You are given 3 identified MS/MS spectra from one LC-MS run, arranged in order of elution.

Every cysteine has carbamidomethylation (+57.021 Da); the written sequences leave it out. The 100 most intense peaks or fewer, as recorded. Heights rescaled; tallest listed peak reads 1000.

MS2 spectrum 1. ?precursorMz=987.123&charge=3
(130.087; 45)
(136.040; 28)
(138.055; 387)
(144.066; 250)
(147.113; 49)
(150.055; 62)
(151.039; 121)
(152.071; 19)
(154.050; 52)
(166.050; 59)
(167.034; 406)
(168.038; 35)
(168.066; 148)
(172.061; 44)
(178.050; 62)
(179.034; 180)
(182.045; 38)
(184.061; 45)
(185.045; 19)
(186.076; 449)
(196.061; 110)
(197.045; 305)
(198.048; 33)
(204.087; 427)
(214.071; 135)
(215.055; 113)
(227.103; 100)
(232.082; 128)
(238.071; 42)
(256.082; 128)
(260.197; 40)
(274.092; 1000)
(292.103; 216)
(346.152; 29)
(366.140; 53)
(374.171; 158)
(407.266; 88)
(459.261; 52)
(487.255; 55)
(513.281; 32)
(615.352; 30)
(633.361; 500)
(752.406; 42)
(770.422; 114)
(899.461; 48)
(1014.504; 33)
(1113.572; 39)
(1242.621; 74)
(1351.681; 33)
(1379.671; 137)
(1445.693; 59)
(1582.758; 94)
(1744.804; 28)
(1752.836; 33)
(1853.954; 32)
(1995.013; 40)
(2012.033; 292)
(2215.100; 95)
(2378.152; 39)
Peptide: ASPTRPSSMVVEHPEFLK with O-linked sugar of composition HexNAc1Hex1NeuAc2 (+947.323 Da) (unlocalised) (probable)
Measured neutral mass: 2958.347 Da
Annotated peaks:
- 130.09: y1-NH3
- 138.06: oxonium HexNAc fragment
- 144.07: oxonium HexNAc fragment
- 147.11: y1
- 168.07: oxonium HexNAc-2H2O
- 186.08: oxonium HexNAc-H2O
- 204.09: oxonium HexNAc
- 227.10: internal PE
- 260.20: y2
- 274.09: oxonium NeuAc-H2O
- 292.10: oxonium NeuAc
- 366.14: oxonium HexHexNAc
- 374.17: internal PEF
- 407.27: y3
- 487.26: internal PEFL
- 513.28: b5
- 615.35: y5-H2O
- 633.36: y5
- 752.41: y6-H2O
- 770.42: y6
- 899.46: y7
- 1014.50: b10
- 1113.57: b11
- 1242.62: b12
- 1351.68: a13
- 1379.67: b13
- 1752.84: b16
- 1853.95: y16
- 2012.03: Y0
- 2215.10: Y1

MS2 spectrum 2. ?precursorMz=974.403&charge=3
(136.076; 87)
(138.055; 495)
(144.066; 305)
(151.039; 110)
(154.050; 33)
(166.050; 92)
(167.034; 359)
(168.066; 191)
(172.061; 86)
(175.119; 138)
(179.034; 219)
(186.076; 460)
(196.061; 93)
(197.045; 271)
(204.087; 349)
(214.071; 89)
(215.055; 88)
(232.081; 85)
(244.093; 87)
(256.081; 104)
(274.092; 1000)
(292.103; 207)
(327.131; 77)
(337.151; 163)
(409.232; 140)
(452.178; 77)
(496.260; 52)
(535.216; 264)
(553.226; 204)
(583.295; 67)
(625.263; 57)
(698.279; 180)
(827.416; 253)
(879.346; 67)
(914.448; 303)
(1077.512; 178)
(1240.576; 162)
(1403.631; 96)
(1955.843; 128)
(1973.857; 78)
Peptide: EPQDTYYYSPFSSPHR plus O-linked sugar of composition HexNAc1Hex1NeuAc2 (+947.323 Da), site not determined (probable)
Measured neutral mass: 2920.187 Da
Annotated peaks:
- 136.08: Imm-Y
- 138.06: oxonium HexNAc fragment
- 144.07: oxonium HexNAc fragment
- 168.07: oxonium HexNAc-2H2O
- 175.12: y1
- 186.08: oxonium HexNAc-H2O
- 204.09: oxonium HexNAc
- 244.09: internal QD
- 274.09: oxonium NeuAc-H2O
- 292.10: oxonium NeuAc
- 337.15: b3-H2O
- 409.23: y3
- 452.18: b4-H2O
- 496.26: y4
- 553.23: b5-H2O
- 583.30: y5
- 827.42: y7
- 879.35: b7-H2O
- 914.45: y8
- 1077.51: y9
- 1240.58: y10
- 1403.63: y11
- 1973.86: Y0

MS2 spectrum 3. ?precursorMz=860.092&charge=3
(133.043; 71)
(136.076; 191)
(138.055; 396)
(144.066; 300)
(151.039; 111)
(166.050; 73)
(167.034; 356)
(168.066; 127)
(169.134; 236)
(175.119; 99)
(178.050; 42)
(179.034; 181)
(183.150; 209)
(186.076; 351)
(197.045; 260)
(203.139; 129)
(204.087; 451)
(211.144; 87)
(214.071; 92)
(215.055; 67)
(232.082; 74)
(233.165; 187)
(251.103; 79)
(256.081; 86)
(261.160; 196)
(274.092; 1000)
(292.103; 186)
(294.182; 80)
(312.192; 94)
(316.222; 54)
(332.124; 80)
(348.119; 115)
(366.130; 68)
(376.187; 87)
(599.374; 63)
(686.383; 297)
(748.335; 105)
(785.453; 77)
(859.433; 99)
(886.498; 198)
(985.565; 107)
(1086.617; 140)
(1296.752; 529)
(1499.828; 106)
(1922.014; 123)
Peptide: LFDSYPITVTVPEVVSR plus O-linked sugar of composition HexNAc1Hex1NeuAc1 (+656.228 Da), site not determined (probable)
Measured neutral mass: 2577.254 Da
Annotated peaks:
- 136.08: Imm-Y
- 138.06: oxonium HexNAc fragment
- 144.07: oxonium HexNAc fragment
- 168.07: oxonium HexNAc-2H2O
- 175.12: y1
- 183.15: internal PI-CO
- 186.08: oxonium HexNAc-H2O
- 204.09: oxonium HexNAc
- 211.14: internal PI
- 233.17: a2
- 251.10: internal SY
- 261.16: b2
- 274.09: oxonium NeuAc-H2O
- 292.10: oxonium NeuAc
- 294.18: internal PIT-H2O
- 312.19: internal PIT
- 348.12: internal DSY-H2O
- 366.13: internal DSY
- 376.19: b3
- 686.38: y6
- 785.45: y7
- 886.50: y8
- 985.57: y9
- 1086.62: y10
- 1296.75: y12
- 1922.01: Y0

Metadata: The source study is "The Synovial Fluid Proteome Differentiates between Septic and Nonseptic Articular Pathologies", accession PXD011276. The sample comes from Equus caballus. The study profiles the equine synovial fluid proteome to find protein markers that separate septic from non-septic joint disease, and osteoarthritis from osteochondrosis. Synovial fluid from clinically diagnosed horses and from healthy abattoir joints was compared by label-free quantitative proteomics. The runs here cover the healthy, osteoarthritis and osteochondrosis groups. Sample conditions: material: synovial fluid; health: healthy; collection: post mortem, abattoir; extract: ProteoMiner low-abundance protein enrichment, on-bead tryptic digest. The digestion used trypsin. The instrument in this experiment was Q Exactive.